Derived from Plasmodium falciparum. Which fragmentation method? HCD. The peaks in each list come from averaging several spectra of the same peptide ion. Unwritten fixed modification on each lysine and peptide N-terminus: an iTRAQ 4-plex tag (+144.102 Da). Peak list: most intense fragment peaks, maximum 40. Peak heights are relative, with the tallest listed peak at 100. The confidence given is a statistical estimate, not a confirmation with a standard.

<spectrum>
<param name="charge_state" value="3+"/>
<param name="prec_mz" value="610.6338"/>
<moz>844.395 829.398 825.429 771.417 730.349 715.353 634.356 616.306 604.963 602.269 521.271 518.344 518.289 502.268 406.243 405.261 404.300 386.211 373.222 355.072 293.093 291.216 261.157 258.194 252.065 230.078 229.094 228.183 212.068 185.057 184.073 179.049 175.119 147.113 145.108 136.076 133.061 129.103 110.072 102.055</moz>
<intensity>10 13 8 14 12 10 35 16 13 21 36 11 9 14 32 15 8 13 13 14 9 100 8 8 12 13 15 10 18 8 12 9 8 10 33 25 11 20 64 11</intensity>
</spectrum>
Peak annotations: {"y1 +K": 291.216, "y2 +D": 406.243, "y3 +D": 521.271, "y4 +I": 634.356, "y5 +H": 771.417, "y5++": 386.211, "b1 +I": 258.194, "b2 +D": 373.222, "b3 +E": 502.268, "b4 +N": 616.306, "b5 +N": 730.349, "b6 +N": 844.395, "parent-NH3+++": 604.963, "NN internal": 229.094, "immonium E": 102.055, "immonium H": 110.072, "whole tag": 145.108}
Best candidate: IDENNNNTHIDDK [near certain, 99%]
Modifications: only the fixed ones; Calculated monoisotopic mass: 1828.8795 Da